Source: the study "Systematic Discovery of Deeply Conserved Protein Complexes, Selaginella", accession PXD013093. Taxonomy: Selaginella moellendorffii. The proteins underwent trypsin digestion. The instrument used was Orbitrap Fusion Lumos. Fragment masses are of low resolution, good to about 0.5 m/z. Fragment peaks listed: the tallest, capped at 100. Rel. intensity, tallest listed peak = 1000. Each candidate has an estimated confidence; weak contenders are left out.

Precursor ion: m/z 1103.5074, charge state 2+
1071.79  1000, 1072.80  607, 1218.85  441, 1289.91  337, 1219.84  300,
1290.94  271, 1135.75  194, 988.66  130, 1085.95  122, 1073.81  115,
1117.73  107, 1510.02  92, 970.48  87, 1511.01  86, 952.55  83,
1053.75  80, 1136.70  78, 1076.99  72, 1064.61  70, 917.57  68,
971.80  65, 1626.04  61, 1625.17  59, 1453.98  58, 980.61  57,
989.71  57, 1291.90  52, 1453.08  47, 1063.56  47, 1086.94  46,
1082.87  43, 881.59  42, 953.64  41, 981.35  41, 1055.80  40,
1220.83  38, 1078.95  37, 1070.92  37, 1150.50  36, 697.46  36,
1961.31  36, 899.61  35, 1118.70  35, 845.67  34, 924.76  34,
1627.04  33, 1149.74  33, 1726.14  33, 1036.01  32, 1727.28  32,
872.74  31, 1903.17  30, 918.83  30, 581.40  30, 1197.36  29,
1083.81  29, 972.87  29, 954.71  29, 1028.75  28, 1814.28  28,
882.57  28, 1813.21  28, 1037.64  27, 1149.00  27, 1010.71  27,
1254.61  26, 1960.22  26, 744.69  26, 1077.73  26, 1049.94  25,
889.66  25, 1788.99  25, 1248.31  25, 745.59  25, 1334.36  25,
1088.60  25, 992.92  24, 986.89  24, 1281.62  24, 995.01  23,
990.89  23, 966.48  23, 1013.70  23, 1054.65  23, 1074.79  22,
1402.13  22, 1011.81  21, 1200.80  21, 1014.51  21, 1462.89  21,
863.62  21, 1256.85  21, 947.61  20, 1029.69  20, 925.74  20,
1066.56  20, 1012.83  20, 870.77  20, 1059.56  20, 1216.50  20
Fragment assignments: 1071.79 (y9+), 1072.80 (y9+ isotope), 1218.85 (y10+), 1289.91 (y11+), 1219.84 (y10+ isotope), 1290.94 (y11+ isotope), 1135.75 (b10+), 988.66 (b9+), 1117.73 (b10-H2O+), 1510.02 (y13+), 1511.01 (y13+ isotope), 1053.75 (y9-H2O+), 1136.70 (b10+ isotope), 917.57 (b8+), 989.71 (b9+ isotope), 697.46 (b6+), 1961.31 (y17+ isotope), 899.61 (b8-H2O+), 1118.70 (b10-H2O+ isotope), 845.67 (y7+), 1726.14 (y15+), 1727.28 (y15+ isotope), 1960.22 (y17+), 744.69 (y6+), 889.66 (a8+), 1788.99 (b15+), 1054.65 (y9-H2O+ isotope), 1200.80 (y10-H2O+), 1462.89 (b13+), 863.62 (y15++)
Sequence: VM(+15.99)FSTDGYAFPETYYLGTK
Match confidence: very high, 99%
Monoisotopic mass: 2204.9976 Da
Precursor error: +1.2 ppm
Intensity explained: 63%
Cleavages seen: 9 of 18
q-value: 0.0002
Organism: Selaginella moellendorffii